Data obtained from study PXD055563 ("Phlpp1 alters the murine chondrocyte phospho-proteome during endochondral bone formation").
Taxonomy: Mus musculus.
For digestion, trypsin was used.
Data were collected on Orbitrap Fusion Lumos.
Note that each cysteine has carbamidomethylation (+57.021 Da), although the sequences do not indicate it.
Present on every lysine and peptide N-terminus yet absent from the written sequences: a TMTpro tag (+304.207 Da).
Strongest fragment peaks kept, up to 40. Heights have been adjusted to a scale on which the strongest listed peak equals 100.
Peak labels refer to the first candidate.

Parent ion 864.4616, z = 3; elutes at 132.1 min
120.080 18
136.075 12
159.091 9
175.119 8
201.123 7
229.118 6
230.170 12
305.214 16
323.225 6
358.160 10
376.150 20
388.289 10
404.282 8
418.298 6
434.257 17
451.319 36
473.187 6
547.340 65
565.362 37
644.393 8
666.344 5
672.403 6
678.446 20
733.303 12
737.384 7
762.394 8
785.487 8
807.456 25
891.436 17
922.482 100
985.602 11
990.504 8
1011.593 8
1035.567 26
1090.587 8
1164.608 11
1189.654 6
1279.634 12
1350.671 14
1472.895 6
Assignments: 451.319 -> y1 +K; 565.362 -> y2 +N; 678.446 -> y3 +I; 1011.593 -> y5 +FW; 434.257 -> b1 +E; 547.340 -> b2 +L; 644.393 -> b3 +P; 807.456 -> b4 +Y; 922.482 -> b5 +D; 1035.567 -> b6 +L; 1164.608 -> b7 +E; 1279.634 -> b8 +D; 1350.671 -> b9 +A; 201.123 -> internal-DL-CO; 229.118 -> internal-DL; 358.160 -> internal-DLE; 376.150 -> internal-PYD; 473.187 -> internal-DLED; 733.303 -> internal-PYDLED; 120.080 -> Imm-F; 136.075 -> Imm-Y; 159.091 -> Imm-W; 305.214 -> cleaved tag
Sequence: ELPYDLEDAMVFWINK
Estimated confidence: 0.99
Mods: only the fixed ones; Molecular formula: C109[13C]14H185N21[15N]4O33S; Theoretical neutral mass: 2590.3638 Da; Bond coverage: 13 of 15; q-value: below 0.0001; Taxon: Mus musculus; Neutral mass: 2590.363 Da